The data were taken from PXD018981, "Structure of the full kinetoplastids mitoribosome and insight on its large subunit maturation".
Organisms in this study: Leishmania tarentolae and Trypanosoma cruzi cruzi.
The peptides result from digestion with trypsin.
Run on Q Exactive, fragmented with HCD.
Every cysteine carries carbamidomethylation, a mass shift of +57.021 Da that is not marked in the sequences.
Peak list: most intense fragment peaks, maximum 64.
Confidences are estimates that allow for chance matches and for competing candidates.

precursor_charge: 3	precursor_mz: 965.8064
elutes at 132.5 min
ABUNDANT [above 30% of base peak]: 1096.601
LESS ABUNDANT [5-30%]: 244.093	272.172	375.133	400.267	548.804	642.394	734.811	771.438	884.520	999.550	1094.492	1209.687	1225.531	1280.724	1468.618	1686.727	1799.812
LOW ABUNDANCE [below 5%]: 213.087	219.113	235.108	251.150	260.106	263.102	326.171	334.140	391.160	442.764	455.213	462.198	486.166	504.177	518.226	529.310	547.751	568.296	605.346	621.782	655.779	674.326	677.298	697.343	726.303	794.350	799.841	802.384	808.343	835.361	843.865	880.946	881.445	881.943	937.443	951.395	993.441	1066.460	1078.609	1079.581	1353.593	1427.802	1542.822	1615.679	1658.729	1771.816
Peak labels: 272.17 (y2) | 400.27 (y3) | 529.31 (y4) | 642.39 (y5) | 771.44 (y6) | 884.52 (y7) | 442.76 (y7(2+)) | 999.55 (y8) | 1096.60 (y9) | 548.80 (y9(2+)) | 1209.69 (y10) | 605.35 (y10(2+)) | 1280.72 (y11) | 1427.80 (y12) | 1542.82 (y13) | 518.23 (b5) | 674.33 (b6) | 802.38 (b7) | 1094.49 (b9) | 547.75 (b9(2+)) | 1225.53 (b10) | 1353.59 (b11) | 677.30 (b11(2+)) | 1468.62 (b12) | 734.81 (b12(2+)) | 1615.68 (b13) | 808.34 (b13(2+)) | 1686.73 (b14) | 843.87 (b14(2+)) | 1799.81 (b15) | 1079.58 (y9-NH3) | 726.30 (b12-NH3(2+)) | 799.84 (b13-NH3(2+)) | 1658.73 (a14) | 1771.82 (a15) | 213.09 (PD internal) | 219.11 (FA internal) | 235.11 (FD-CO internal) | 244.09 (QD internal) | 260.11 (MQ internal) | 263.10 (FD internal) | 326.17 (LPD internal) | 334.14 (DFA internal) | 375.13 (MQD internal) | 391.16 (QDF internal) | 455.21 (PDLE internal) | 462.20 (QDFA internal) | 504.18 (EMQD internal) | 568.30 (PDLEL internal) | 697.34 (PDLELE internal)
Proposed sequence: TGPFDRQYEMQDFALPDLELEKPR
Confidence: 0.99
Calculated mass: 2894.3909 Da | Measured neutral mass: 2894.397 Da